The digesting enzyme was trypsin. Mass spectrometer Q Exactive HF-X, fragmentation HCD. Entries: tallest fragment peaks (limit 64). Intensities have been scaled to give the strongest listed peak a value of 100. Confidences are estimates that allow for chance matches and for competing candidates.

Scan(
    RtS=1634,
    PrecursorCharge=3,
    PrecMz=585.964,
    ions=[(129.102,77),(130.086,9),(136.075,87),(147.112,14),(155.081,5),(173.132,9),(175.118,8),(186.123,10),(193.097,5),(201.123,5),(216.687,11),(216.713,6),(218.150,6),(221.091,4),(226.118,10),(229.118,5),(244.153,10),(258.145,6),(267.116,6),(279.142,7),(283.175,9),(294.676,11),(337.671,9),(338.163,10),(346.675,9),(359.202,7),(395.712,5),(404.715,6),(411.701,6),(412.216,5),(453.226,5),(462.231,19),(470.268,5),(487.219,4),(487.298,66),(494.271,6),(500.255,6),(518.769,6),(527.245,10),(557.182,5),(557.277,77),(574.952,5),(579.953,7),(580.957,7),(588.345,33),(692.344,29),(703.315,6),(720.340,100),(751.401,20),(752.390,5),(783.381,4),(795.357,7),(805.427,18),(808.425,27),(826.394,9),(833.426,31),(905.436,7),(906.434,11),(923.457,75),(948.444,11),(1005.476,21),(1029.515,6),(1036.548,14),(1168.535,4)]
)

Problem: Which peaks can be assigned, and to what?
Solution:
129.102,y1-H2O
130.086,y1-NH3
136.075,imm Y
147.112,y1
193.097,int GY-CO
201.123,int LN[+0.9840]-CO
221.091,int GY
229.118,int LN[+0.9840]
244.153,y4++
279.142,b5++
294.676,y5++
395.712,y7-H2O++
404.715,y7++
453.226,y8-H2O++
462.231,y8++
470.268,y4-NH3
487.298,y4
500.255,b4
518.769,y9++
557.277,b5
579.953,parent-H2O+++
588.345,y5
692.344,a6
703.315,b6-NH3
720.340,b6
751.401,y6
805.427,a7
808.425,y7
833.426,b7
905.436,y8-H2O
906.434,y8-NH3
923.457,y8
948.444,b8
1005.476,b9
1036.548,y9
1168.535,b10

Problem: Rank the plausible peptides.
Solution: RQTNGYLN[+0.9840]GYTPSRK, probability 99%

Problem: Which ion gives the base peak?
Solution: The m/z 720.340 peak is b6, meaning the first 6 residues (RQTNGY), charge 1+.

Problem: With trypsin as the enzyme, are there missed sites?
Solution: No cut occurred after R1 and R14, so the count is 2.